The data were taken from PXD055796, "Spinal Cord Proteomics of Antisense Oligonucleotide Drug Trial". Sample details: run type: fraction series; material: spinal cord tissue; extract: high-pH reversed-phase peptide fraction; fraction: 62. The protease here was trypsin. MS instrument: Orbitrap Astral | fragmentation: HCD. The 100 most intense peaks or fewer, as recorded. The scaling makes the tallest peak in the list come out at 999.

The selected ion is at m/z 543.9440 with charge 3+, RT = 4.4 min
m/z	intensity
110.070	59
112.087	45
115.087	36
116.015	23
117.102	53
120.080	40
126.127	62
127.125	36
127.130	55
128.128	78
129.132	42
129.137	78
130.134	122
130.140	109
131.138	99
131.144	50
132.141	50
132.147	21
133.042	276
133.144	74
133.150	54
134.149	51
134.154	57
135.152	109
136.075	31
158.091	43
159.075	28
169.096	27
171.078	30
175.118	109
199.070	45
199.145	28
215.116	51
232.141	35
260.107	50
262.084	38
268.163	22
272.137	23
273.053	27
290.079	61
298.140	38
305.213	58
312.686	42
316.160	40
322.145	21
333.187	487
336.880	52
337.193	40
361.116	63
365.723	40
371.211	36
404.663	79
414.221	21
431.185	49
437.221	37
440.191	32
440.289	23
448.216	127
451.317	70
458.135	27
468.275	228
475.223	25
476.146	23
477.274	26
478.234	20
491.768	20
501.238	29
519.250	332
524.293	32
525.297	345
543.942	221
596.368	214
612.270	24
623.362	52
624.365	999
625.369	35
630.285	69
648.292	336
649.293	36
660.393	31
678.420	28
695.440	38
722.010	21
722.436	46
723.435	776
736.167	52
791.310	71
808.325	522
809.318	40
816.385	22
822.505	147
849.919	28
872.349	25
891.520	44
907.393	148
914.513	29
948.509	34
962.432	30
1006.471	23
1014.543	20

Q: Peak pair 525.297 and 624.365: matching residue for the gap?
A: The spacing comes out at 99.068. That corresponds to valine (V), residue mass 99.068.

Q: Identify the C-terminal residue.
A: R = arginine.

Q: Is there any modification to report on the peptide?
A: Yes (a TMTpro tag on the N-terminus and carbamidomethylation on C6).

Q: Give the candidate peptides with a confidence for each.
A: [TMTpro]-YGVVVC[Carbamidomethyl]EADTGR, probability 0.99

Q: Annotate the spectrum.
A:
ion	m/z
imm. R-NH3	112.087
reporter ion	126.127
reporter ion	127.125
reporter ion	127.130
reporter ion	128.128
reporter ion	129.132
reporter ion	129.137
reporter ion	130.134
reporter ion	130.140
reporter ion	131.138
reporter ion	131.144
reporter ion	132.141
reporter ion	132.147
imm. C(cam)	133.042
reporter ion	133.144
reporter ion	133.150
reporter ion	134.149
reporter ion	134.154
reporter ion	135.152
imm. Y	136.075
y1-NH3	158.091
internal TG	159.075
y1	175.118
internal VV	199.145
y2-NH3	215.116
y2	232.141
internal VC[Carbamidomethyl]	260.107
internal C[Carbamidomethyl]E-CO	262.084
internal C[Carbamidomethyl]E	290.079
tag ion	305.213
y3-NH3	316.160
y3	333.187
internal C[Carbamidomethyl]EA	361.116
y7^2	404.663
y4-NH3	431.185
y4	448.216
b1	468.275
internal C[Carbamidomethyl]EAD	476.146
y5-H2O	501.238
y5	519.250
b2	525.297
precursor^3	543.942
a3	596.368
b3	624.365
b3 iso1	625.369
y6-H2O	630.285
y6	648.292
y6 iso1	649.293
a4	695.440
b4	723.435
y7	808.325
b5	822.505
y8	907.393
y9	1006.471